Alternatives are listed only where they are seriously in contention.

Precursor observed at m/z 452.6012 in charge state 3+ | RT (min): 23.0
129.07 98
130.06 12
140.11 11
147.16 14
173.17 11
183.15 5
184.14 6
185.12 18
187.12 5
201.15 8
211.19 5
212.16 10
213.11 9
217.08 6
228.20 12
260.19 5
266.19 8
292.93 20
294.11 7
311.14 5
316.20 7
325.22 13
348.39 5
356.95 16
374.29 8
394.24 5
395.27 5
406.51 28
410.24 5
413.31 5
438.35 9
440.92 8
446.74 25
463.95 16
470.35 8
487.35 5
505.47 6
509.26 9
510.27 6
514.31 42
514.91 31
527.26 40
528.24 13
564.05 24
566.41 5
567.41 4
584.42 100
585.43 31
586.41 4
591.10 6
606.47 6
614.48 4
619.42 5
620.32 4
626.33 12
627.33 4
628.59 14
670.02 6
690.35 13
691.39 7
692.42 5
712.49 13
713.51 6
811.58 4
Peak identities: y5 = 584.42 | y1-H2O = 129.07 | y9²⁺ = 514.31 | b5-H2O = 527.26 | y5 M+1 = 585.43 | y7²⁺ = 406.51 | prec-H2O³⁺ = 446.74 | y10²⁺ = 564.05 | y5²⁺ = 292.93 | y6²⁺ = 356.95 | y8²⁺ = 463.95 | y1 = 147.16 | b5-H2O M+1 = 528.24 | y6 = 712.49 | b6-H2O = 626.33 | b2-H2O = 212.16 | y3 = 374.29 | y4-NH3 = 470.35 | y6 M+1 = 713.51 | y4 = 487.35 | y5-H2O = 566.41 | y2 = 260.19 | b4-NH3 = 413.31 | b6-H2O M+1 = 627.33 | y11²⁺ = 614.48 | y7 = 811.58
Top candidate: QTVTDVKPLNLK (prob. 0.99)
Modifications: none
Monoisotopic mass: 1354.7820 Da
Precursor mass error: -0.2 ppm
Intensity explained: 64%
Cleavages seen: 11 of 11
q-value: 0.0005
Protein match: SLH domain-containing protein (Ccel_3398, B8I1Q1)
Residues: 228-239
Taxon: Ruminiclostridium cellulolyticum
Measured neutral mass: 1354.782 Da

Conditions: Sample details: organism: Ruminiclostridium cellulolyticum + Desulfovibrio vulgaris + Methanospirillum hungatei + Methanosaeta concilii; strain: H10 + Hildenborough + JF-1 + GP6; material: cells (quad-culture cell pellet); medium: modified VM medium with 10 g/L cellulose. The sample was digested using trypsin. MS instrument: LTQ Orbitrap Elite | fragmentation: HCD. Low-resolution MS/MS; allow 0.5 m/z on fragment masses.